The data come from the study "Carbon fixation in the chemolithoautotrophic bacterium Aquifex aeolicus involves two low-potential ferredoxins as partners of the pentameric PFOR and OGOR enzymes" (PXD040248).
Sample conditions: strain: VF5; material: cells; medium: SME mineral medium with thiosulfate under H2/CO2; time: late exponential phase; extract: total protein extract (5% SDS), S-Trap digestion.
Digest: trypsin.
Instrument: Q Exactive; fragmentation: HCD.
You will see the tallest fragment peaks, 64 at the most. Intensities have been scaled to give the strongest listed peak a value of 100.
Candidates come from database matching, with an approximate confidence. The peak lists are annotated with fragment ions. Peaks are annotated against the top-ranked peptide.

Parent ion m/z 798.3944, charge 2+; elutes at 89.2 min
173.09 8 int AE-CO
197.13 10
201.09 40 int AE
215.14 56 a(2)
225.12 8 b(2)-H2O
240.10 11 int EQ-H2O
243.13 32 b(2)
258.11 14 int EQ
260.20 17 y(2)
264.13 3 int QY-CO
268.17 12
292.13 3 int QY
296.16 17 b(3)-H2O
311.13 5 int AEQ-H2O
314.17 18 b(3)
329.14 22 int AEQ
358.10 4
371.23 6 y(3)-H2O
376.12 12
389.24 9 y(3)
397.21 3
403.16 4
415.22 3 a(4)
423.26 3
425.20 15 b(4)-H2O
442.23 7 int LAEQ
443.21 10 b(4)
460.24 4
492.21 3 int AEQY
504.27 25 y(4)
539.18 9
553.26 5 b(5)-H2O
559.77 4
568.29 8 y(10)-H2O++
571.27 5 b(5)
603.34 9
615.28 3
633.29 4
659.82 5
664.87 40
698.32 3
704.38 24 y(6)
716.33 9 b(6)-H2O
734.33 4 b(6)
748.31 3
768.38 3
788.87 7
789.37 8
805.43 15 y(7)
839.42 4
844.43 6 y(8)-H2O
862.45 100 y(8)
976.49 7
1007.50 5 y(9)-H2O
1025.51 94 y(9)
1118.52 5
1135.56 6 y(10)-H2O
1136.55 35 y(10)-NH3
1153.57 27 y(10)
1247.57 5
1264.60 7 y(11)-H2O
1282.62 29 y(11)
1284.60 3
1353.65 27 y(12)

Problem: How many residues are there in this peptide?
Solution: 14 residues long.

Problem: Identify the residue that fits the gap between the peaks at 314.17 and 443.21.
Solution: Gap of 129.04 observed, consistent with residue mass 129.04 for glutamate (E).

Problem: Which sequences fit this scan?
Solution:
1. ELAEQYGTTVDEIK (0.99)

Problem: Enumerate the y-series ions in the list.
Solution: y2, y3, y4, y6, y7, y8, y9, y10, y11 and y12.

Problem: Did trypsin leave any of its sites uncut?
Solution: None were missed.

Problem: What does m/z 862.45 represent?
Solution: m/z 862.45 corresponds to y(8), i.e. the last 8 residues (GTTVDEIK), charge 1+.

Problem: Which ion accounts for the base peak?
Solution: m/z 862.45 is assigned as y(8), that is, the last 8 residues (GTTVDEIK), charge 1+.